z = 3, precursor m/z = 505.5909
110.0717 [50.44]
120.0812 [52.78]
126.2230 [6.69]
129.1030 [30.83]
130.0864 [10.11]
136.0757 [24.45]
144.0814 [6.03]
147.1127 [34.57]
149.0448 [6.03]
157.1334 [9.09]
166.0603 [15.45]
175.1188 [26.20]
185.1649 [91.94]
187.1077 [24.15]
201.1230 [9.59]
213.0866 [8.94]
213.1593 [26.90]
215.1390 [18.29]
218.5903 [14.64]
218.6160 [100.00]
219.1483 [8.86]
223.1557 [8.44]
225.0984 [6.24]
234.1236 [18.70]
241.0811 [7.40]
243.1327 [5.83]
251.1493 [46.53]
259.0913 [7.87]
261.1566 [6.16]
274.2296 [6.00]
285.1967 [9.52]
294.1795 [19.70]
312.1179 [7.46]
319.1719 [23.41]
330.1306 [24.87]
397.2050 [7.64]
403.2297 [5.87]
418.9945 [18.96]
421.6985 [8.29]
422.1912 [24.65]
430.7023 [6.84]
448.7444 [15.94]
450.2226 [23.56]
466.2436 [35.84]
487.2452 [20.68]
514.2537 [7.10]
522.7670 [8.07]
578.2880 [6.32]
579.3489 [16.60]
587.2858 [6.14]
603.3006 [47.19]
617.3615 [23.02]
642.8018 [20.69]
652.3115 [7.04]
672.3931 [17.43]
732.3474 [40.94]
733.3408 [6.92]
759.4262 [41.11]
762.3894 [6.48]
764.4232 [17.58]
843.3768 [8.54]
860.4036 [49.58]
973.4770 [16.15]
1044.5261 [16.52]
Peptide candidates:
1) VLEEAIQEHFSGR [99%]
Modified residues: none; Elemental formula: C66H103N19O22; Monoisotopic mass: 1513.7525 Da; Error: -1.1 ppm; Share of listed intensity explained: 51%; Bonds covered: 10 of 12; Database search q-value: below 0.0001; Measured neutral mass: 1513.751 Da
Identified fragments: 185.1649: a2 | 120.0812: immonium F | 110.0717: immonium H | 860.4036: y7 | 603.3006: y5 | 732.3474: y6 | 466.2436: y4 | 213.1593: b2 | 175.1188: y1 | 330.1306: internal EEA | 422.1912: y7-NH3^2+ | 319.1719: y3 | 642.8018: y11-H2O^2+ | 487.2452: y8^2+ | 215.1390: internal LE-CO | 1044.5261: y9 | 973.4770: y8 | 843.3768: y7-NH3 | 421.6985: y7-H2O^2+ | 522.7670: y9^2+ | 259.0913: internal EE | 312.1179: internal EEA-H2O | 241.0811: internal EE-H2O | 514.2537: y9-NH3^2+ | 430.7023: y7^2+ | 578.2880: y10-H2O^2+ | 587.2858: y10^2+ | 243.1327: internal LE

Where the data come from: Origin (species): Drosophila melanogaster. The study examines how the CELF family RNA-binding protein Bruno 1 (Bru1) controls myofibril assembly, growth and maturation and a developmental splicing transition in Drosophila indirect flight muscle. Whole-proteome label-free mass spectrometry compared control (w1118) and bru1 mutant (bru1M2) flight muscle at 72 h after puparium formation and in 1-day adults, with 4 biological replicates per genotype, alongside mRNA-Seq. Recorded for this sample: material: flight muscle. Enzyme used for proteolysis: trypsin. Instrument: Q Exactive HF; fragmentation: HCD.